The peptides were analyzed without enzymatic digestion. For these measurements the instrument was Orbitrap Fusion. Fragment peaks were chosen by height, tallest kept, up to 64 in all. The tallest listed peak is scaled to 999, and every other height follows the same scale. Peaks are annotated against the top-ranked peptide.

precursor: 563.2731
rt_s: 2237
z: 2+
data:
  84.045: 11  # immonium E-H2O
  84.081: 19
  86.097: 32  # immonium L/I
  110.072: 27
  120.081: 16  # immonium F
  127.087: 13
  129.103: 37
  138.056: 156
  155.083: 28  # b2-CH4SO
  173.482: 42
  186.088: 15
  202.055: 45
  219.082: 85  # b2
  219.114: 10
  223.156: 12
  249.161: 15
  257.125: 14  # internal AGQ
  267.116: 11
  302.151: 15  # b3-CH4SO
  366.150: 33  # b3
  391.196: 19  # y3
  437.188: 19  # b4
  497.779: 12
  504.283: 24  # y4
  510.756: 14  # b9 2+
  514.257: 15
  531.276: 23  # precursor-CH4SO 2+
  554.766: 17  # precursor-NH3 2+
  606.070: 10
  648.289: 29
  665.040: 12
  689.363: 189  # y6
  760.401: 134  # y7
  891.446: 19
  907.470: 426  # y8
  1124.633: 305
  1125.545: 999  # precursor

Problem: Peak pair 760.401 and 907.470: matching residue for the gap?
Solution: The residue matching the gap of 147.069 is phenylalanine (F), residue mass 147.068.

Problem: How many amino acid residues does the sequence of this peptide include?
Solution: Its length is 10 residues.

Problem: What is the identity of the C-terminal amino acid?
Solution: S = serine.

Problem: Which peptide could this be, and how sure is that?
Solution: AM[Oxidation]FAGQLRES
Probability correct: 99%

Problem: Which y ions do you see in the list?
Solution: y3, y4, y6, y7 and y8.

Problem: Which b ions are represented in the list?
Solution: b2, b3, b4 and b9.

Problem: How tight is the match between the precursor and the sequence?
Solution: Theoretical m/z = 563.2715, thus error = +2.8 ppm.

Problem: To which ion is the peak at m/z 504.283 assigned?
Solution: m/z 504.283 corresponds to y4, i.e. the last 4 residues (LRES), charge 1+.